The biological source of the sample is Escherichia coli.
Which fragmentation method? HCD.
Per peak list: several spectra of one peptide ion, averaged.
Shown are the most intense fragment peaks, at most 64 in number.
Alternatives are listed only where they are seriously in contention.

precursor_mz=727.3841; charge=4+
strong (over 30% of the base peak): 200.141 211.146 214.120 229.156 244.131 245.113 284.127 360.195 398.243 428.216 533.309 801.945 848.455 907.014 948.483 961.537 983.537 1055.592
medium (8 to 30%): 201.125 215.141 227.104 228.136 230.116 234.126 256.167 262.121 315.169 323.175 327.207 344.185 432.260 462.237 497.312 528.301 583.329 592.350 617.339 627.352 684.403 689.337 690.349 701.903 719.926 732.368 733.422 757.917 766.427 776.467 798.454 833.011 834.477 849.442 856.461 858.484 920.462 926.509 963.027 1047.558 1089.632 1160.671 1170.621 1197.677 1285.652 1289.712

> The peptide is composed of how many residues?
It has 26 residues.

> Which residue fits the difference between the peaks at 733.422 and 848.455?
They sit 115.033 apart, and that matches aspartate (D) (residue mass 115.027).

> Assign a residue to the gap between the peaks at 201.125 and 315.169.
A gap of 114.044 fits asparagine (N), residue mass 114.043.

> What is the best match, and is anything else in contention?
SLNFLDFEQPIAELEAKIDSLTAVSR (confidence 0.99)

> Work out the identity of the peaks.
y4 = 432.260; y5 = 533.309; y7 = 733.422; y8 = 848.455; y9 = 961.537; y10 = 1089.632; y11 = 1160.671; y12 = 1289.712; y13(2+) = 701.903; y14(2+) = 766.427; y15(2+) = 801.945; y16(2+) = 858.484; y17(2+) = 907.014; b2 = 201.125; b3 = 315.169; b4 = 462.237; b6 = 690.349; y14-17(2+) = 757.917

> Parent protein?
Acetyl-coenzyme A carboxylase carboxyl transferase subunit alpha (accA, P0ABD5), residues 2 to 27.

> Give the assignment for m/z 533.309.
Ion y5 is the peak at m/z 533.309: the last 5 residues (TAVSR), charge 1+.

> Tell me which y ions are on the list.
y4, y5, y7, y8, y9, y10, y11, y12, y13, y14, y15, y16 and y17.